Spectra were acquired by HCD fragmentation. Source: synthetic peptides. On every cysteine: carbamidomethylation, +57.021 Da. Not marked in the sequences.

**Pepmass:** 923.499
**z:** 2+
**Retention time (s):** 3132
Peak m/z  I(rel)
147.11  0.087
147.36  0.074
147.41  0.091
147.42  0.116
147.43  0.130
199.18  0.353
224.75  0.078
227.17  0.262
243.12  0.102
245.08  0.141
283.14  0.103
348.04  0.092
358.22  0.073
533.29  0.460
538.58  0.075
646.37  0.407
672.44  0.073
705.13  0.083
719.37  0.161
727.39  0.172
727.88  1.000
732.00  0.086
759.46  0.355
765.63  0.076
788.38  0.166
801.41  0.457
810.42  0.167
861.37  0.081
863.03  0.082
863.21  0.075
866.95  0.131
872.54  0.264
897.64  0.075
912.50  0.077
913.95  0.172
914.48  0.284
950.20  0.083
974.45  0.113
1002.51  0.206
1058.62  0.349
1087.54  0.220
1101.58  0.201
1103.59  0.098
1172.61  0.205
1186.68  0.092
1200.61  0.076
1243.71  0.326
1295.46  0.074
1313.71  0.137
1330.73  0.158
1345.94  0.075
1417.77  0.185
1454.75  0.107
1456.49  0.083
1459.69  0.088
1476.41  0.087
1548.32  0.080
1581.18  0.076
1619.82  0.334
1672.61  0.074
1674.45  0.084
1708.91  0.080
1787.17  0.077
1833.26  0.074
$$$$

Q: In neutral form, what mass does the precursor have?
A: Result 1844.983 Da; calc: (m/z − 1.00728) × 2.

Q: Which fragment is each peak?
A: 147.11 is y1 +K, 533.29 is y5, 646.37 is y6 +L, 759.46 is y7 +I, 872.54 is y8 +I, 1058.62 is y9 +W, 1186.68 is y10 +Q, 1243.71 is y11 +G, 1330.73 is y12 +S, 1417.77 is y13 +S, 1619.82 is y15 +SD, 810.42 is y15++, 866.95 is y16++ +L, 227.17 is b2 +LL, 788.38 is b8, 974.45 is b9 +W, 1087.54 is b10 +I, 1313.71 is b12 +IL, 801.41 is y15-H2O++, 1454.75 is b14-NH3, 199.18 is a2

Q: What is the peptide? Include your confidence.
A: LLSDSSGQWIILGTEVK (confidence 99%)